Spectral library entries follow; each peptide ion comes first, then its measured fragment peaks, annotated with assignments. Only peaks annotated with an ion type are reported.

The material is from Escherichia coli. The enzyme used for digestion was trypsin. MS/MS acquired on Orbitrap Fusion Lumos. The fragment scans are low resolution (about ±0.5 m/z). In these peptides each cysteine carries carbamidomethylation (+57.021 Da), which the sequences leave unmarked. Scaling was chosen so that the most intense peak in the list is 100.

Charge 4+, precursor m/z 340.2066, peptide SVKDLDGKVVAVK
mass_to_charge:129.1 | intensity:100 | annotation:y1-H2O
mass_to_charge:147.1 | intensity:32 | annotation:y1
mass_to_charge:159.1 | intensity:54 | annotation:a2
mass_to_charge:246.2 | intensity:14 | annotation:y2
mass_to_charge:272.2 | intensity:8 | annotation:b5^2
mass_to_charge:317.2 | intensity:14 | annotation:y3
mass_to_charge:322.2 | intensity:9 | annotation:y6^2
mass_to_charge:416.3 | intensity:9 | annotation:y4
mass_to_charge:430.3 | intensity:8 | annotation:b4
Probability correct: 99%

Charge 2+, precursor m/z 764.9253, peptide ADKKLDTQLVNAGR
mass_to_charge:157.1 | intensity:10 | annotation:y1-H2O
mass_to_charge:158.1 | intensity:12 | annotation:y1-NH3
mass_to_charge:175.1 | intensity:100 | annotation:y1
mass_to_charge:187.1 | intensity:21 | annotation:b2
mass_to_charge:287.2 | intensity:11 | annotation:a3
mass_to_charge:297.2 | intensity:10 | annotation:b3-H2O
mass_to_charge:417.2 | intensity:12 | annotation:y4
mass_to_charge:516.2 | intensity:9 | annotation:y5
mass_to_charge:556.2 | intensity:9 | annotation:b5
mass_to_charge:629.3 | intensity:14 | annotation:y6
mass_to_charge:858.4 | intensity:41 | annotation:y8
mass_to_charge:859.4 | intensity:13 | annotation:y8 13C
mass_to_charge:973.4 | intensity:45 | annotation:y9
mass_to_charge:974.4 | intensity:18 | annotation:y9 13C
mass_to_charge:1086.6 | intensity:56 | annotation:y10
mass_to_charge:1087.5 | intensity:24 | annotation:y10 13C
mass_to_charge:1214.7 | intensity:9 | annotation:y11
Probability correct: 99%